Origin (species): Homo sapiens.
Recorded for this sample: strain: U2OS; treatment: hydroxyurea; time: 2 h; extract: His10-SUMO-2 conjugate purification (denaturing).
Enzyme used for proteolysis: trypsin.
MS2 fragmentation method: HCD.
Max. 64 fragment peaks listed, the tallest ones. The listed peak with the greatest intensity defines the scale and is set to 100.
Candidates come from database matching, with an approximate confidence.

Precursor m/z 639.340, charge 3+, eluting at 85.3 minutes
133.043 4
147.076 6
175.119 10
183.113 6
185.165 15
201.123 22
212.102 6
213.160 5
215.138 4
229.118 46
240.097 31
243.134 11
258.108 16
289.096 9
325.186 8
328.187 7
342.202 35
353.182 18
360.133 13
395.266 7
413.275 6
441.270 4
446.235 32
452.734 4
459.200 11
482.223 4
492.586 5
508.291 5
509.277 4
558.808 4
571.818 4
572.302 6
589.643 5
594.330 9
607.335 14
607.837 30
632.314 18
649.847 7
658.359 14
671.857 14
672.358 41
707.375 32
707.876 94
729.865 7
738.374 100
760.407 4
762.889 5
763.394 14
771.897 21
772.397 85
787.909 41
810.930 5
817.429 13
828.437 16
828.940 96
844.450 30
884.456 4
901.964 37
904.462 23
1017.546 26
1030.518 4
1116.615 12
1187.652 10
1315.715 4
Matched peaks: immonium C(cam) = 133.043, y1 = 175.119, LV-CO internal = 185.165, a2 = 201.123, LV internal = 213.160, b2 = 229.118, C(+57.02)Q internal = 289.096, DLV internal = 328.187, b3 = 342.202, C(+57.02)QA internal = 360.133, a4 = 413.275, b4 = 441.270, y4 = 446.235, y8++ = 452.734, VC(+57.02)QA internal = 459.200, y9++ = 509.277, y10++ = 558.808, y11++ = 594.330, y5 = 632.314, y12-NH3++ = 649.847, y12++ = 658.359, y13-NH3++ = 729.865, y13++ = 738.374, y6 = 760.407, y14++ = 787.909, y7 = 817.429, y15++ = 844.450, y16++ = 901.964, y8 = 904.462, y9 = 1017.546, y10 = 1116.615, y11 = 1187.652, y12 = 1315.715
Leading candidate: IDLVC(+57.02)QAVLSGKWPSSR (confident, 99%)
Modifications: carbamidomethylation on C5
Calculated mass: 1914.9986 Da
From protein: Chromodomain-helicase-DNA-binding protein 8 (CHD8, Q9HCK8)
Position in protein: 2164-2180
Taxon: Homo sapiens
Residues whose order the peaks leave open: P14-S16